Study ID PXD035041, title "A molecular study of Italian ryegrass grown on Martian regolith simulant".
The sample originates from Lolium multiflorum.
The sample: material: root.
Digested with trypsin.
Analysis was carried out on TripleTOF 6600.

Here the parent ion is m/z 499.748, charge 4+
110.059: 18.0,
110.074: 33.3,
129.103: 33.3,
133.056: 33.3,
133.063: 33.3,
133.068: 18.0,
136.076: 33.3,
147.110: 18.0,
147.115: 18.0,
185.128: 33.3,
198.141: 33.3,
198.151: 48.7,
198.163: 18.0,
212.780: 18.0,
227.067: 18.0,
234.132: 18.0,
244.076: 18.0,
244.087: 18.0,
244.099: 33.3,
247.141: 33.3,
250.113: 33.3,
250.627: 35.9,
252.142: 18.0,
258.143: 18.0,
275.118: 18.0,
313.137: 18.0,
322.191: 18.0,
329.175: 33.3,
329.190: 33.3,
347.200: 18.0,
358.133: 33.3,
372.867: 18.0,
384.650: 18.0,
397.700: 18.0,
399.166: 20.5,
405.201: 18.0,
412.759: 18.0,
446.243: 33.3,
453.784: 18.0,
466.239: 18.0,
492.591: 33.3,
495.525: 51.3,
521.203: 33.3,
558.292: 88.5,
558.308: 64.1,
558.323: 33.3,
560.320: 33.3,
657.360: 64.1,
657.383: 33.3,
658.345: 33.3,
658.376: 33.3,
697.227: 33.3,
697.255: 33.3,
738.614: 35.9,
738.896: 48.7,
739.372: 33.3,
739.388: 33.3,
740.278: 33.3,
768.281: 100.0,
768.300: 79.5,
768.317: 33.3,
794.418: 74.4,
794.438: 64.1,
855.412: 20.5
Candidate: unknown
Measured neutral mass: 1994.963 Da